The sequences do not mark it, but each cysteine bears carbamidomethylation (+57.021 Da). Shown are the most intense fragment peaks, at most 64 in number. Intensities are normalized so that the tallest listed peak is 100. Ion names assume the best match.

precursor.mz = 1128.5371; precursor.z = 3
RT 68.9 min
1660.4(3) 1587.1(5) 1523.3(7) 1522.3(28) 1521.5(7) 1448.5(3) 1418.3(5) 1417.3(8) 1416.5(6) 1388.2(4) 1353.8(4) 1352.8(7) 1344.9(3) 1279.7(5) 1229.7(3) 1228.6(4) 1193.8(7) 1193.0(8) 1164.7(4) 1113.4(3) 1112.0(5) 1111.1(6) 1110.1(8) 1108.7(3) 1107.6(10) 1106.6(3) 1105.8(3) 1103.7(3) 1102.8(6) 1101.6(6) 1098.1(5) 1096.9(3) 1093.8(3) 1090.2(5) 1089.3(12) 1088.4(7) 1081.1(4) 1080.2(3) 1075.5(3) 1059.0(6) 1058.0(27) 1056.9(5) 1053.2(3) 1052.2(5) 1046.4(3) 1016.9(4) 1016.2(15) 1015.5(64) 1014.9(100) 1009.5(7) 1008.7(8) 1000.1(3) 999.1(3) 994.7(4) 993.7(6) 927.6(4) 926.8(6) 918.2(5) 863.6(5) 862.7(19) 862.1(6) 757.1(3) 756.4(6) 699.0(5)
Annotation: 862.7 y15++; 1164.7 y20++; 1228.6 y22++; 1352.8 y24++; 1388.2 y25++; 1014.9 y28+++; 1058.0 y29+++
Proposed peptide: VLEPLGAM(ox)TAGSQFLEPDGM(ox)FPNHIPNPEDK (confidence 0.90)
PTMs: oxidation on M8 and oxidation on M20; Calculated monoisotopic mass: 3382.5850 Da; Backbone bonds with an ion: 7 of 30; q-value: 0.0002

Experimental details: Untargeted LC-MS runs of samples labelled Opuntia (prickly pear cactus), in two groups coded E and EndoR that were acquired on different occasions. Proteins were cut into peptides with trypsin. Ion dissociation was performed by CID. Fragments were measured at unit resolution, so match them within 0.5 m/z.